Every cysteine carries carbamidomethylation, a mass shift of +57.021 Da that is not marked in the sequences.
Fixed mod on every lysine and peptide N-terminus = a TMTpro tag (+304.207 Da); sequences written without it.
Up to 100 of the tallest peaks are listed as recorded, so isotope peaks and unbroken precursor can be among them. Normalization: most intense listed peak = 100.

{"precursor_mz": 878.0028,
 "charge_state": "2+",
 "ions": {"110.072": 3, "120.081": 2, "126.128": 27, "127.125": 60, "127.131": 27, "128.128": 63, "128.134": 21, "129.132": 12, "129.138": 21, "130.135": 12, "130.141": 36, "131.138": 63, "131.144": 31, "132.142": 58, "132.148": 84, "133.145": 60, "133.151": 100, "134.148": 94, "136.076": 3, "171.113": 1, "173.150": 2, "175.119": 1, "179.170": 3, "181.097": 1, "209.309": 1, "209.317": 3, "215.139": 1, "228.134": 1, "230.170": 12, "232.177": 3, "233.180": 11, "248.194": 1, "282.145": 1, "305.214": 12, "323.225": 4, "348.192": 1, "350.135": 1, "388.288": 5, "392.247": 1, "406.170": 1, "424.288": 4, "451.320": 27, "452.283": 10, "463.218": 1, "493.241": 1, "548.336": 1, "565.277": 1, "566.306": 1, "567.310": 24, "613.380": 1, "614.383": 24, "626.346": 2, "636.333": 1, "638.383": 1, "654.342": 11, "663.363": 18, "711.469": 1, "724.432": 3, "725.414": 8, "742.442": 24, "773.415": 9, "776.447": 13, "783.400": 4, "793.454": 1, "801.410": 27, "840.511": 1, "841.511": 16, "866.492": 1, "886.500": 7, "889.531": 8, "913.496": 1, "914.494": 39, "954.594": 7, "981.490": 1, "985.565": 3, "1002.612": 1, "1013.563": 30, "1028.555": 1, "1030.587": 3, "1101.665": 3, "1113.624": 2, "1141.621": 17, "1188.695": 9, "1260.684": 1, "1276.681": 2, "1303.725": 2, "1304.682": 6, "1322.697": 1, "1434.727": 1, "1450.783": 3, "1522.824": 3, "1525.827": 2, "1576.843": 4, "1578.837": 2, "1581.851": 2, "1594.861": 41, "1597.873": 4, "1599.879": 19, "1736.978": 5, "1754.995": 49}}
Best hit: FDSFLVQYK (near certain, 99%)
Error: +0.6 ppm | Bonds covered: 8 of 8 | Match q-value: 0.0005
Fragment assignments: reporter (133.15), reporter (134.15), reporter (132.15), reporter (128.13), reporter (131.14), reporter (127.13), reporter (133.15), reporter (132.14), precursor (1755.00), b5 (914.49), reporter (130.14), reporter (131.14), b6 (1013.56), reporter (127.13), y1 (451.32), reporter (126.13), b4 (801.41), y3 (742.44), b2 (567.31), y2 (614.38), reporter (129.14), reporter (128.13), b7 (1141.62), y4 (841.51), reporter (130.14), reporter (129.13), tag ion (305.21), b3 (654.34), b1 (452.28), a4 (773.42), y7 (1188.70), y3-17 (725.41), a5 (886.50), y5 (954.59), b8 (1304.68), a1 (424.29), b4-18 (783.40), a6 (985.57), y3-18 (724.43), y6 (1101.67), Imm-Y (136.08), y8 (1303.73), Imm-F (120.08), a8 (1276.68), a7 (1113.62), a3 (626.35), internal DSF (350.14), internal DSFL (463.22), internal SFL (348.19), internal VQ (228.13), b3-18 (636.33)

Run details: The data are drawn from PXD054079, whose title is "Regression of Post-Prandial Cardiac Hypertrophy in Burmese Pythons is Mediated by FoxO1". Taxon: Python bivittatus. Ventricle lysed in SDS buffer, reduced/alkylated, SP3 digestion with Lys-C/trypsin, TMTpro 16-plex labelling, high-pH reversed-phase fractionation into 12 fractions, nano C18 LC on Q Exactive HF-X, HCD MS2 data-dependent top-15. Sample details: material: heart ventricle tissue; mixed: pooled feeding timepoints (TMT multiplex). The peptides result from digestion with trypsin. Which instrument? Q Exactive HF-X. Where isotope peaks gave a fragment's charge, it was converted to its singly charged m/z.